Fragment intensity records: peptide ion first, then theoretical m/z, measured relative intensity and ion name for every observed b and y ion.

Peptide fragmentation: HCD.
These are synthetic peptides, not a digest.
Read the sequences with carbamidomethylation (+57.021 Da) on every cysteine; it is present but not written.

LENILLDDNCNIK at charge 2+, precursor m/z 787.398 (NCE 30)
  [147.1128,6%] y1
  [243.1339,38%] b2
  [260.1969,3%] y2
  [357.1768,98%] b3
  [374.2398,7%] y3
  [382.1738,1%] y6^2+
  [470.2609,36%] b4
  [534.2704,7%] y4
  [583.3450,13%] b5
  [648.3134,15%] y5
  [696.4291,3%] b6
  [763.3403,24%] y6
  [878.3672,67%] y7
  [991.4513,98%] y8
  [1104.5354,100%] y9
  [1217.6195,11%] y10
  [1331.6624,14%] y11

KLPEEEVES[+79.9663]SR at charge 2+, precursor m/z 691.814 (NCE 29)
  [175.1190,7%] y1
  [242.1863,35%] b2
  [262.1510,21%] y2
  [429.1494,3%] y3
  [558.1920,3%] y4
  [571.2241,100%] y9^2+
  [627.7661,13%] y10^2+
  [657.2604,5%] y5
  [786.3029,3%] y6
  [915.3455,6%] y7
  [1141.4409,68%] y9
  [1254.5249,3%] y10

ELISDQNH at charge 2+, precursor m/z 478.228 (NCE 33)
  [156.0768,27%] y1
  [243.1339,23%] b2
  [270.1197,20%] y2
  [357.1643,3%] y6^2+
  [398.1783,9%] y3
  [513.2052,19%] y4
  [600.2372,100%] y5
  [713.3213,30%] y6
  [826.4053,2%] y7